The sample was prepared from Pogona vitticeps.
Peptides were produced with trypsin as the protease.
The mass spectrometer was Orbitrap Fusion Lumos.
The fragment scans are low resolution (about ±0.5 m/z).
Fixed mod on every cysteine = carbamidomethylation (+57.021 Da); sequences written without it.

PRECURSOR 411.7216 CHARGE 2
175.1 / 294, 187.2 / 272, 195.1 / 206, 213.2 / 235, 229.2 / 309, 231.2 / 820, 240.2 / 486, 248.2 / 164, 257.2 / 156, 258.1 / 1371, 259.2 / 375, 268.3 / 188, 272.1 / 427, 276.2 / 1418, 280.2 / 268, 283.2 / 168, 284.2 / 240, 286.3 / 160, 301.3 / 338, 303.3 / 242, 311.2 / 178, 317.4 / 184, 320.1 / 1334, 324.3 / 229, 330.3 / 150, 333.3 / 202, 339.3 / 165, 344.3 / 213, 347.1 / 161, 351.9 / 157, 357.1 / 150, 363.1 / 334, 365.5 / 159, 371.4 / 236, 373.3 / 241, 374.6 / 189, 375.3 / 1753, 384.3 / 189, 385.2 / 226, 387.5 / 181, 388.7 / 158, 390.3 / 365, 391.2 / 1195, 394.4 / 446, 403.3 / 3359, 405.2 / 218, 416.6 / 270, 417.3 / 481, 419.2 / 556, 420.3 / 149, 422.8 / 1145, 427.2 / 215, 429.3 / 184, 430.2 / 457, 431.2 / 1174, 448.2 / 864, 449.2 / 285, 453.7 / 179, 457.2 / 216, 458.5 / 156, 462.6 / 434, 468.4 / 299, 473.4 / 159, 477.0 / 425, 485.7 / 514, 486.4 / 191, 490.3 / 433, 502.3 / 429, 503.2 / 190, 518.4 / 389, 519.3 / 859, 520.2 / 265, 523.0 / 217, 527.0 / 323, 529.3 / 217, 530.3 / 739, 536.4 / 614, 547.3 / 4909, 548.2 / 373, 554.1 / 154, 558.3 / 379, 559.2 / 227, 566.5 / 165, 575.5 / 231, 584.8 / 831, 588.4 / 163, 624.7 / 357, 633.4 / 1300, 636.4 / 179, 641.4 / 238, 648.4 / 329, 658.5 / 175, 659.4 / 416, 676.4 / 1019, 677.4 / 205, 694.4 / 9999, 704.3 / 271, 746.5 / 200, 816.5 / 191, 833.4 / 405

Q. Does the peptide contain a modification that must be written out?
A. No reportable modification.

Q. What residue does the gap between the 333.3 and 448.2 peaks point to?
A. Gap of 114.9 observed, consistent with residue mass 115.0 for aspartate (D).

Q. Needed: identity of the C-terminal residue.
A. That is lysine (K).

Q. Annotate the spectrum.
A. 258.1 is y2-H2O or b2-H2O, 276.2 is y2 or b2, 333.3 is b3, 375.3 is y3, 430.2 is b4-H2O, 431.2 is b4-NH3, 448.2 is b4, 449.2 is b4 M+1, 490.3 is y4, 519.3 is a5, 547.3 is y5, 548.2 is y5 M+1, 676.4 is b6, 677.4 is b6 M+1, 694.4 is y6

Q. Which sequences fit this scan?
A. KFGDVEK 0.99

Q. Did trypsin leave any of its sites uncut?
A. 1; cleavage was missed after K1.